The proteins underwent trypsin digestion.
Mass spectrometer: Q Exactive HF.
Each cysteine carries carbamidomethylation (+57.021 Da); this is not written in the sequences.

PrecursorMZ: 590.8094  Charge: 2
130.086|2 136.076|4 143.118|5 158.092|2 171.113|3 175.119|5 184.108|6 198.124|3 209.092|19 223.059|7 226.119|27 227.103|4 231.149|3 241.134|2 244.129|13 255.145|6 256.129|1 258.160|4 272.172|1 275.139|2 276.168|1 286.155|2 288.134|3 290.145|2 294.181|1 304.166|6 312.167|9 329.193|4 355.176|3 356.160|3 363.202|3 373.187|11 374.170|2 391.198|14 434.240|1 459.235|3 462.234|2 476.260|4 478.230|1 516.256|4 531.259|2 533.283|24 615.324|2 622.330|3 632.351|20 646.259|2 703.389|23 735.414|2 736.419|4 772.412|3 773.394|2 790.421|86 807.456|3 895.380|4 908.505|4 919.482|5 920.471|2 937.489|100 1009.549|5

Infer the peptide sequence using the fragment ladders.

The precursor is at m/z 590.8094, its charge is 2+, and its neutral mass is 1179.604 Da.

y series (read from the C-terminus; start 19.018, water plus a proton):
y1 175.119: +156.101 = R
y2 272.172: +97.053 = P
y3 329.193: +57.021 = G
y4 476.260: +147.067 = F
y5 533.283: +57.023 = G
y6 632.351: +99.068 = V
y7 703.389: +71.038 = A
y8 790.421: +87.032 = S
y9 937.489: +147.068 = F
Subtract the last y ion from the whole peptide (MH+): 243.12 = possibly D + K, or R + S

The b ions, taken from the N-terminus, build up from a proton (1.007):
b2 244.129: +243.122 = possibly D + K, or R + S
b3 391.198: +147.069 = F
b4 478.230: +87.032 = S

What the steps support is [243.122 Da]FSAVGFGPR; they leave the rest open.

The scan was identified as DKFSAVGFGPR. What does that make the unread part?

The gap of 243.122 is DK, calculated 243.122.
Whole peptide: calculated 1179.604 Da, measured 1179.604.

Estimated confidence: 99%
Annotation: 937.489 = y9 | 790.421 = y8 | 226.119 = b2-H2O | 533.283 = y5 | 703.389 = y7 | 632.351 = y6 | 391.198 = b3 | 244.129 = b2 | 373.187 = b3-H2O | 312.167 = y3-NH3 | 304.166 = internal-VGF | 255.145 = y2-NH3 | 175.119 = y1 | 919.482 = y9-H2O | 143.118 = internal-AV-CO | 329.193 = y3 | 516.256 = y5-NH3 | 227.103 = b2-NH3 | 476.260 = y4 | 772.412 = y8-H2O | 363.202 = a3 | 459.235 = y4-NH3 | 171.113 = internal-AV | 920.471 = y9-NH3 | 275.139 = b5²⁺ | 158.092 = y1-NH3 | 374.170 = b3-NH3 | 615.324 = y6-NH3 | 531.259 = b5-H2O | 773.394 = y8-NH3 | 478.230 = b4 | 276.168 = internal-KF | 272.172 = y2 | 434.240 = internal-KFSA